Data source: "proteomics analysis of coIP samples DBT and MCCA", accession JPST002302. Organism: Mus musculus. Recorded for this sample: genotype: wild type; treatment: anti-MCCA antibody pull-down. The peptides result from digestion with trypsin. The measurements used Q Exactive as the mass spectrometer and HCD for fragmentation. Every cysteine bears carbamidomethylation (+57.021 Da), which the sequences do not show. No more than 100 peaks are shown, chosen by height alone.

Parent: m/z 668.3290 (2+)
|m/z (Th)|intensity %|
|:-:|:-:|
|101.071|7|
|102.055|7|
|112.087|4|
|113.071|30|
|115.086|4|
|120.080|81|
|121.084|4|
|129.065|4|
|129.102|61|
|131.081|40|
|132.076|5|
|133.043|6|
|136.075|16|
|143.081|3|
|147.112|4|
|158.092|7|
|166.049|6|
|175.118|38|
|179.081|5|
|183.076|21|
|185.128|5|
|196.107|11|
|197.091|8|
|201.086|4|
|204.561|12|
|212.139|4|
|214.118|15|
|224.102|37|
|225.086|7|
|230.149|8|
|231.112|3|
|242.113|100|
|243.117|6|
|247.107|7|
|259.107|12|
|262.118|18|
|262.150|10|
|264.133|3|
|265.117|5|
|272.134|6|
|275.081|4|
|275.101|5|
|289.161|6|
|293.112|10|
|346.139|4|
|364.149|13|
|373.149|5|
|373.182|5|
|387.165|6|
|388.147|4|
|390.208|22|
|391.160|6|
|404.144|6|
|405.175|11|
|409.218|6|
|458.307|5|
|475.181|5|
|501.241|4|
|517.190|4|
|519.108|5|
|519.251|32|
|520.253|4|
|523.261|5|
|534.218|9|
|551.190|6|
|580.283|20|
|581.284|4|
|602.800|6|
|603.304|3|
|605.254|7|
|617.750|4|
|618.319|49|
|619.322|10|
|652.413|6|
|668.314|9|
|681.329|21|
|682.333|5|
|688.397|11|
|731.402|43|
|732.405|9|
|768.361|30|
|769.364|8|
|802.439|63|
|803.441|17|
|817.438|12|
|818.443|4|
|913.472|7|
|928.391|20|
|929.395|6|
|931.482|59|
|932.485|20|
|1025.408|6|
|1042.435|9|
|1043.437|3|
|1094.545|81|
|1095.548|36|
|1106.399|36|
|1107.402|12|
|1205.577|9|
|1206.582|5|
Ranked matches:
#1 (ac)-AQYEALVETNR (45%)
Marked peaks: b(2) (242.113), y(9) (1094.545), y(7) (802.439), y(8) (931.482), y(5) (618.319), y(6) (731.402), y(1) (175.118), b(2)-H2O (224.102), y(9) iso1 (1095.548), y(4) (519.251), y(3) (390.208), int(EA-H2O) (183.076), y(8) iso1 (932.485), y(7) iso1 (803.441), immonium Y (136.075), a(2) (214.118), int(YEA) (364.149), b(3) (405.175), int(YE) (293.112), y(5) iso1 (619.322), y(6) iso1 (732.405), b(4) (534.218), y(10)-NH3 (1205.577), immonium Q (101.071), b(2)-NH3 (225.086), b(5) (605.254), y(8)-H2O (913.472), y(1)-NH3 (158.092), immonium E (102.055), b(3)-H2O (387.165), y(2) (289.161), y(10)-H2O++ (602.800), b(2) iso1 (243.117), y(2)-NH3 (272.134), y(3)-NH3 (373.182), y(10)-NH3 iso1 (1206.582), int(AL) (185.128), int(YE-H2O) (275.101), int(YE-CO) (265.117), y(4) iso1 (520.253), immonium R-NH3 (112.087), b(3)-NH3 (388.147), int(EA) (201.086), b(4)-NH3 (517.190), int(YEA-H2O) (346.139), y(4)-H2O (501.241), y(10)-H2O++ iso1 (603.304)